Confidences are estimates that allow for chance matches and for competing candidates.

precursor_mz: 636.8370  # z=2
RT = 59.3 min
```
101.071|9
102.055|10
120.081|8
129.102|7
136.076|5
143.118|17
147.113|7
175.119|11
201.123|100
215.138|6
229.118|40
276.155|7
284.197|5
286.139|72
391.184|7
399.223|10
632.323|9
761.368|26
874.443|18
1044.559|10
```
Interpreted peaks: imm. Q = 101.07; imm. E = 102.06; y1-H2O = 129.10; y1 = 147.11; a2 = 201.12; b2 = 229.12; y2 = 276.16; internal LGL = 284.20; b3 = 286.14; y3 = 391.18; b4 = 399.22; y5 = 632.32; y6 = 761.37; y7 = 874.44; y9 = 1044.56
Peptide call: DLGLIEQIDEK
Match confidence: 99%
Alternative assignments: none found
Modified residues: none
Molecular formula: C55H93N13O21
Theoretical neutral mass: 1271.6609 Da
Share of listed intensity explained: 88%
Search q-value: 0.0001
Protein: 3-ketoacyl-CoA thiolase (fadA, Q8X8J4)
Protein's organism: Escherichia coli
Order not shown by the fragments: D1-L2, Q7-I8

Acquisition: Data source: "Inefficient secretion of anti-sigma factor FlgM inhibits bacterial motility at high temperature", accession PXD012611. Sample from Escherichia coli. Sample details: run type: fraction series; material: cells; pool: peptides of all growth temperatures (37°C and 42°C); extract: high pH reversed-phase peptide fraction. Proteolysis was carried out with trypsin. Instrument of acquisition: Q Exactive.